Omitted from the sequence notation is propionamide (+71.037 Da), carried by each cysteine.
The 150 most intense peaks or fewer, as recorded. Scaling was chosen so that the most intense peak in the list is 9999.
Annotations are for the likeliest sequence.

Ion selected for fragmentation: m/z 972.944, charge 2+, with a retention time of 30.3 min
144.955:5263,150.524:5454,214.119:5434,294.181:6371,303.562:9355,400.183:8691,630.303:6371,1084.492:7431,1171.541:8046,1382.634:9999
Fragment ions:
ion	m/z
b2	214.119
y2	294.181
b4	400.183
y10	1171.541
y12-CH4SO	1382.634
First choice: VNGEVM(+15.99)QSSNTNQM(+15.99)VFK [probable]
PTMs: oxidation on M6 and oxidation on M14
Elemental formula: C79H129N23O30S2
Cleavages seen: 4 of 16
Observed mass: 1943.873 Da

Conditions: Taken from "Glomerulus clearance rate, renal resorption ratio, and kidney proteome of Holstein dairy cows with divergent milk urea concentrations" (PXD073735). The sample under study is from Bos taurus. Sample conditions: strain: German Holstein; material: kidney cortex and medulla; medium: total mixed ration, 15% crude protein. The proteins underwent trypsin digestion. The instrument in this experiment was Q Exactive HF.